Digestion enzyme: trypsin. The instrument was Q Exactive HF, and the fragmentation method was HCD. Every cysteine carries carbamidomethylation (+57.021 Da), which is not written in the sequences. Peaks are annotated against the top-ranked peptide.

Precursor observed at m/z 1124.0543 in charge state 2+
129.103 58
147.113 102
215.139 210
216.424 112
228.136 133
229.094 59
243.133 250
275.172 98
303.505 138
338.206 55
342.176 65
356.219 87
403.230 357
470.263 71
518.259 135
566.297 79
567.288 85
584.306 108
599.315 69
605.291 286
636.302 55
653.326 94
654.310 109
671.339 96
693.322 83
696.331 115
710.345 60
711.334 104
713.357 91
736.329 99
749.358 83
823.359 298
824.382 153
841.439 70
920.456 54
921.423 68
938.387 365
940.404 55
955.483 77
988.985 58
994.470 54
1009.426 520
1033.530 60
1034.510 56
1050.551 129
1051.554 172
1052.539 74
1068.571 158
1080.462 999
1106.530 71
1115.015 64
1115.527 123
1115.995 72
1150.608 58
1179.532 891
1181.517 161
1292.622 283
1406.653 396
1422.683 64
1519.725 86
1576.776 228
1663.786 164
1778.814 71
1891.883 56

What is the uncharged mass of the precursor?
From (m/z − 1.00728) × 2 we get 2246.094 Da.

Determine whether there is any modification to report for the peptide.
No, there is none to report.

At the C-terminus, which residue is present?
The residue is lysine (K).

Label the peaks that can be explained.
mz,ion
129.103,y1-H2O
147.113,y1
215.139,a2
228.136,int(LN)
229.094,int(NN)
243.133,b2
275.172,y2
338.206,b3-H2O
342.176,int(LNN)
356.219,b3
403.230,y4
470.263,b4
518.259,y5
566.297,b5-H2O
584.306,b5
605.291,y6
653.326,b6-H2O
654.310,b6-NH3
671.339,b6
710.345,b7-H2O
711.334,b7-NH3
736.329,y7
823.359,y8
841.439,b8
938.387,y9
955.483,b9
994.470,y20-NH3^2
1009.426,y10
1050.551,b10-H2O
1051.554,b10-NH3
1068.571,b10
1080.462,y11
1115.527,precursor-NH3^2
1150.608,b11-NH3
1179.532,y12
1292.622,y13
1406.653,y14
1519.725,y15
1576.776,y16
1663.786,y17
1891.883,y19

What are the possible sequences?
EILNNSGLNIVAADSMSDGAQK
Reliability: 0.99

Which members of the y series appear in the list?
y1, y2, y4, y5, y6, y7, y8, y9, y10, y11, y12, y13, y14, y15, y16, y17 and y19.

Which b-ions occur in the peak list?
b2, b3, b4, b5, b6, b8, b9 and b10.

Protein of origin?
Succinate--CoA ligase [ADP-forming] subunit beta (sucC, A0ABT6THP0, Cohnella hashimotonis), residues 359 to 380.

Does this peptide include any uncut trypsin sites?
No missed sites.